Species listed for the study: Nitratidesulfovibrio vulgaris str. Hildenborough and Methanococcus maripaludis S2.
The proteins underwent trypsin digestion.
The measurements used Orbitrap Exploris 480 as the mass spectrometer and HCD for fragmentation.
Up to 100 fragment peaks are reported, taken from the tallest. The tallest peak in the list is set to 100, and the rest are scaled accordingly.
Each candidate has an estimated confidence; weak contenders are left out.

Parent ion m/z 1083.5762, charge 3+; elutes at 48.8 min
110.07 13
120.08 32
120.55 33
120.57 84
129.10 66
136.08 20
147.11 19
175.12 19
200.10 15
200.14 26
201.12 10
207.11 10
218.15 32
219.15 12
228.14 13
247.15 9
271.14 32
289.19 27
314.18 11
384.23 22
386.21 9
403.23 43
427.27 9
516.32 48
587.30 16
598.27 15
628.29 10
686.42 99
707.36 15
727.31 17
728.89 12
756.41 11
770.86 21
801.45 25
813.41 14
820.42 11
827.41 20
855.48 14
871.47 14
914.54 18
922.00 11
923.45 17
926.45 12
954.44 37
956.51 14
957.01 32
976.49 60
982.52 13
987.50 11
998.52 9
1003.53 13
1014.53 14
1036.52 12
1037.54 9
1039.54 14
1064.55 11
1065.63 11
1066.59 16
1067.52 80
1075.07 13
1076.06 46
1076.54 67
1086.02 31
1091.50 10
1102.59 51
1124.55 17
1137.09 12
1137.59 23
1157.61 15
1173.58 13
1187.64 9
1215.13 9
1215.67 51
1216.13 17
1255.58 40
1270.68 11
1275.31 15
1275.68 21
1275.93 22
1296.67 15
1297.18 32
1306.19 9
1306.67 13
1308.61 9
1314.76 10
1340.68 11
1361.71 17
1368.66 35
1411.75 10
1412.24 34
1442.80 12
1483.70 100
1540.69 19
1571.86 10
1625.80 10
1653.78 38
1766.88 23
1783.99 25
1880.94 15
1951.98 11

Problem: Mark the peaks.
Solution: 976.49 b9, 957.01 y17++ 13C, 120.08 imm. F, 1297.18 y23++ 13C, 200.14 b2, 1137.59 y20++ 13C, 136.08 imm. Y, 175.12 y1, 923.45 y7, 587.30 y9++, 1296.67 y23++, 707.36 y5, 871.47 y15++, 956.51 y17++, 1173.58 y9, 110.07 imm. H, 728.89 y12++, 1036.52 y8, 1137.09 y20++, 820.42 b7, 314.18 b3, 427.27 b4, 1215.13 y22++

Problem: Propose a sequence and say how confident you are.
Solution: AKNITEYGVFVDLGGLDGLLHITDMSWKR, confident, 99%

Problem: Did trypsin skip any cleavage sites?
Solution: 2 found, after K2 and K28.

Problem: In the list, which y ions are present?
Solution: y1, y5, y7, y8, y9, y12, y15, y17, y20, y22 and y23.

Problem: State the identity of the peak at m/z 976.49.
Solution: That peak, m/z 976.49, is b9: the first 9 residues (AKNITEYGV), charge 1+.